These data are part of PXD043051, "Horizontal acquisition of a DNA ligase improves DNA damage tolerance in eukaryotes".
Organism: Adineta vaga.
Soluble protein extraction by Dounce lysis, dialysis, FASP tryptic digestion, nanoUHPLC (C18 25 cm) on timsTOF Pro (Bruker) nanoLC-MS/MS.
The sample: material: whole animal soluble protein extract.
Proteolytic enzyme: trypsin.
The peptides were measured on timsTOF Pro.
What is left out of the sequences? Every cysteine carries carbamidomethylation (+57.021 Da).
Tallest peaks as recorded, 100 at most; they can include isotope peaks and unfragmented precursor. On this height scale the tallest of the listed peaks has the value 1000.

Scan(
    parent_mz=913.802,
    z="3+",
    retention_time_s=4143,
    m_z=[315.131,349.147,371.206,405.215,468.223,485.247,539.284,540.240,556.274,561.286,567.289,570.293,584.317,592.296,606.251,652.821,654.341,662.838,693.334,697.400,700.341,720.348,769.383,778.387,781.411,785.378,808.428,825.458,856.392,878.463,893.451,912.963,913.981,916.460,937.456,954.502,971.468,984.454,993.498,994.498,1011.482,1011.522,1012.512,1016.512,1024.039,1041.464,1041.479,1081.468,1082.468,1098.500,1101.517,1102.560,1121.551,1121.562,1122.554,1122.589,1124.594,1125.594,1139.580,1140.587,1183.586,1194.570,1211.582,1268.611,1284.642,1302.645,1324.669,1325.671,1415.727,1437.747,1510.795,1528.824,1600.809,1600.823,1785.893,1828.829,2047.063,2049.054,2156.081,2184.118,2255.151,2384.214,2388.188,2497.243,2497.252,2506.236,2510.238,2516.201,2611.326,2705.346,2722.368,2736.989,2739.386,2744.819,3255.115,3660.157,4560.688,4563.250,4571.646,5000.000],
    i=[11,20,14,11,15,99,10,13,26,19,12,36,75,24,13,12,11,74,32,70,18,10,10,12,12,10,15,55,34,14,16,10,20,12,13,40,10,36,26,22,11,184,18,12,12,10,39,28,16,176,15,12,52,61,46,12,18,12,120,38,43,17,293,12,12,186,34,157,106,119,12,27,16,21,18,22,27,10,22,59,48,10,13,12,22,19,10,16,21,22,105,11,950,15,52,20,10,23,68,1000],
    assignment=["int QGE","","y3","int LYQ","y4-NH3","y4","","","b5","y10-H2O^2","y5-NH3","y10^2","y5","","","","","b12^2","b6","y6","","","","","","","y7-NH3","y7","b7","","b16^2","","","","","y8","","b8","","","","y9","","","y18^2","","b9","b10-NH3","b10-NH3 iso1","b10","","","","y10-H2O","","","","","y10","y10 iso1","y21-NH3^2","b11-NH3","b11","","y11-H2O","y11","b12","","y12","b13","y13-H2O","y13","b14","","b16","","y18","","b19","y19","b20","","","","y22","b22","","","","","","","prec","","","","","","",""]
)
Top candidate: [Acetyl]-SINQAHYQGGLLLYQGEQIVNHSK
ID confidence: 0.99
Modifications: acetylation on the N-terminus | Precursor neutral mass: 2738.384 Da | Order not fixed by the main ion series: S1-I2, N3-A5, S23-K24